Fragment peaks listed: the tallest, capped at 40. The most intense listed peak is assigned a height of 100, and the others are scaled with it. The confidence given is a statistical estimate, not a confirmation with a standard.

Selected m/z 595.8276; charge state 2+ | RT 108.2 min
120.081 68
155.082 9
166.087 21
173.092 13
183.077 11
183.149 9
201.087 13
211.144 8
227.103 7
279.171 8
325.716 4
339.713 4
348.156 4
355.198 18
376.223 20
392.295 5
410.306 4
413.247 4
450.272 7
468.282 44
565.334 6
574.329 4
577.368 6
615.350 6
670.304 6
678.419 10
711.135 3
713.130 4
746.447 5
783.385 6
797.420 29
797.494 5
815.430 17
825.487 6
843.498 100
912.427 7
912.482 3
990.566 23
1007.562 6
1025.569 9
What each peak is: y(1) = 166.09 | y(2) = 279.17 | y(3) = 376.22 | y(6) = 746.45 | y(7) = 843.50 | y(8) = 990.57 | b(2) = 201.09 | b(3) = 348.16 | b(7) = 815.43 | b(8) = 912.48 | b(9) = 1025.57 | y(7)-H2O = 825.49 | y(7)-H2O++ = 413.25 | b(2)-H2O = 183.08 | b(7)-H2O = 797.42 | b(9)-H2O = 1007.56 | a(2) = 173.09 | internal-IP-CO = 183.15 | internal-IP = 211.14 | internal-PE = 227.10 | internal-PEK = 355.20 | internal-PEKI = 468.28 | internal-PEKIP = 565.33 | internal-PEKIPL = 678.42 | F immonium = 120.08
Matches:
- EAFPEKIPLF	confident
Chemical formula: C59H87N11O15; Monoisotopic mass: 1189.6383 Da; Error: +2.0 ppm; Explained intensity: 85%; Cleavages seen: 6 of 9; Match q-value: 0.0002; Protein: AF4/FMR2 family member 1 (AFF1, P51825); Protein positions: 32-41; Taxon: Homo sapiens; Observed mass: 1189.641 Da

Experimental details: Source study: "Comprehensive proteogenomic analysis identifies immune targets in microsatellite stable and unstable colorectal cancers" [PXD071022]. The origin of the sample is Homo sapiens. Sample conditions: material: primary tumor tissue (colon); clinical group: colorectal adenocarcinoma; extract: HLA class I peptides (W6/32 immunoprecipitation). Peptides analyzed as is, no protease digest. Data were collected on Orbitrap Ascend.